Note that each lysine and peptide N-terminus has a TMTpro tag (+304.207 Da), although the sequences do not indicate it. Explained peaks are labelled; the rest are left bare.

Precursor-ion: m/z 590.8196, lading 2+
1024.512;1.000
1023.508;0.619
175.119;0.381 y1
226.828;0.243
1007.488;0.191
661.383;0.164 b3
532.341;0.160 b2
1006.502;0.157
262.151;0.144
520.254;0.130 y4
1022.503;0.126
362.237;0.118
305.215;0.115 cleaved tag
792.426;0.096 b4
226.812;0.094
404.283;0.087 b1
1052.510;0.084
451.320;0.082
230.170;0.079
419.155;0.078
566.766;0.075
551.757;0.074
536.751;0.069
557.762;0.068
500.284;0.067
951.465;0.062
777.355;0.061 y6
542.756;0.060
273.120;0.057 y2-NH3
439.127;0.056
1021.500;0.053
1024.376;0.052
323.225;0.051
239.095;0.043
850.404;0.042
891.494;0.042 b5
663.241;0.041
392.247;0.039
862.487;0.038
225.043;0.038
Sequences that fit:
1. VQEMVDR (0.99)
Monoisotopic mass: 1179.6242 Da
Protein's organism: Bdellovibrio bacteriovorus
Order taken from the database: none

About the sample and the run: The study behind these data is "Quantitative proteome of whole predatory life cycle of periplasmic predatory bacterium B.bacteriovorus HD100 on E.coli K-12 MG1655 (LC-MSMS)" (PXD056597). The sample under study is from Bdellovibrio bacteriovorus HD100. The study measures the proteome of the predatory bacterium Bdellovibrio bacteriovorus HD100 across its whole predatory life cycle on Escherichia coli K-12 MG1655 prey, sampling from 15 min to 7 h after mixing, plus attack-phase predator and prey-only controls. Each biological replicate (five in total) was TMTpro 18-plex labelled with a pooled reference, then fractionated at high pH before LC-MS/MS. For digestion, trypsin was used. Instrument of acquisition: Orbitrap Fusion Lumos.